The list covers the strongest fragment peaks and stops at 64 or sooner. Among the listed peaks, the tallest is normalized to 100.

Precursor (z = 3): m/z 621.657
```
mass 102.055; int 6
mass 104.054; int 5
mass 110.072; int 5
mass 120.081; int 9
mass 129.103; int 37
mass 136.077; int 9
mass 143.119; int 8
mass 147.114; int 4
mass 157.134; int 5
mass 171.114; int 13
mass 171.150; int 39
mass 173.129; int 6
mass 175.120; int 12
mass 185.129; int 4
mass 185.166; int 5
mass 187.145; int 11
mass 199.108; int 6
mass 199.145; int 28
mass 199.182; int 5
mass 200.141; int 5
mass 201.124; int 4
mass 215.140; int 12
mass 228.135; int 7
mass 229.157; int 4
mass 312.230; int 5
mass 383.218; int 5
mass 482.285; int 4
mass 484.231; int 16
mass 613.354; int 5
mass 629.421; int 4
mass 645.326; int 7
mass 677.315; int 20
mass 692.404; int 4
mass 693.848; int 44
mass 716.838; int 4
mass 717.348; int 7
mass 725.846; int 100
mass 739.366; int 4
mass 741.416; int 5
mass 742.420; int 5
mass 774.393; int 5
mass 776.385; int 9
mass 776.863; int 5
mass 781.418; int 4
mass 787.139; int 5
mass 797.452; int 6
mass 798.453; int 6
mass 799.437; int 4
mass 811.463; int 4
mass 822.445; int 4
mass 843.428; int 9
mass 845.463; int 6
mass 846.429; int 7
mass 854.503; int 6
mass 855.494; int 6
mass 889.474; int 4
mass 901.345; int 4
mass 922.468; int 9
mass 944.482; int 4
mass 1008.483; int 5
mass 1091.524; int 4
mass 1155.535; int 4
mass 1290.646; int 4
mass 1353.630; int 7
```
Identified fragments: y1 (175.12) | y3 (383.22) | y4 (482.29) | y6 (774.39) | y9 (1155.54) | y11 (1353.63) | y11²⁺ (677.32) | y12²⁺ (725.85) | b2 (199.15) | b3 (312.23) | b8 (855.49) | y12-CH4SO²⁺ (693.85) | y12-H2O²⁺ (716.84) | a2 (171.15) | int TP-CO (171.11) | int IT-CO (187.15) | int TP (199.11) | int IT (215.14) | Imm-E (102.06) | Imm-M (104.05) | Imm-H (110.07) | Imm-F (120.08) | Imm-Y (136.08)
Sequence: VVITPPTFSM[Oxidation]YEVHAR - confident, 99%
Mods: oxidation on M10
Elemental formula: C85H131N21O24S
Backbone bonds with an ion: 10 of 15
Protein match: Histidinol-phosphate aminotransferase (hisC, A0A1M6IUU5)
Residues: 107-122
Observed mass: 1861.949 Da

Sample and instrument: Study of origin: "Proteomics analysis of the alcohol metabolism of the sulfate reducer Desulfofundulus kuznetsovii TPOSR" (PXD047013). Sample from Desulfofundulus sp. TPOSR. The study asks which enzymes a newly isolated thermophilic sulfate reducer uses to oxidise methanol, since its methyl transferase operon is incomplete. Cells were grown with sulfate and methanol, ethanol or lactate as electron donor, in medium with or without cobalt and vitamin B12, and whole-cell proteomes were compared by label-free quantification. Experimental condition: strain: TPOSR (DSM 110707); genome: GCF_011393055.1; material: cells; treatment: lactate (20 mM) as electron donor; time: mid-exponential phase. Protease used: trypsin. Spectra were recorded on Orbitrap Exploris 480 using HCD fragmentation.